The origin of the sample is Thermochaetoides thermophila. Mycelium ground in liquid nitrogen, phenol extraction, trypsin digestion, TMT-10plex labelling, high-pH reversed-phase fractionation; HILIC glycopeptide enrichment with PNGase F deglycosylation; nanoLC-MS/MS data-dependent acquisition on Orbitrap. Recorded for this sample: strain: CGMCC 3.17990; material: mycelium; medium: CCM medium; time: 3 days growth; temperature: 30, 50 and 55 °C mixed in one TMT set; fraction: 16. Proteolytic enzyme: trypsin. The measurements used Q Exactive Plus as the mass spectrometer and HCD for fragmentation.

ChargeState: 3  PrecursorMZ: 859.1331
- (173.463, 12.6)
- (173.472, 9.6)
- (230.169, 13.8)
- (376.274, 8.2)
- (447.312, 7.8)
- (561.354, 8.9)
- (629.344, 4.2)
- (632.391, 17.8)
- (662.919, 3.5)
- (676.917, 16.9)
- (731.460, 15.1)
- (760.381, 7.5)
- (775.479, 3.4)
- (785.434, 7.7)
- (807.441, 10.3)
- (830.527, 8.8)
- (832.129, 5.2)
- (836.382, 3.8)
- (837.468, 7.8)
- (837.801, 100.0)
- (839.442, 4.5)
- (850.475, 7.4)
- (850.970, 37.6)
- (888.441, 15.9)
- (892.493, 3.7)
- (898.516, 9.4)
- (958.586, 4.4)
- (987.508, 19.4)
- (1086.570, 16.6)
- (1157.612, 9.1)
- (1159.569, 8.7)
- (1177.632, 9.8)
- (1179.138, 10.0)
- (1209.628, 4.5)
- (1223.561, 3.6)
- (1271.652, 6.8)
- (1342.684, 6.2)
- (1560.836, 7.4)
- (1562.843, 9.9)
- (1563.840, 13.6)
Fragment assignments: 1223.561: y12+; 839.442: y14++ +PK(tmt); 629.344: b4+; 785.434: b6+ +VG; 898.516: b7+ +L; 676.917: b9++ +PK(tmt); 1159.569: y12-CH4SO+; 807.441: y14-CH4SO++; 837.801: p-CH4SO+++; 230.169: whole tag
Possible identities:
1. (tmt)-AQEAVGLPK(tmt)PVTM(ox)SASSASNR, weak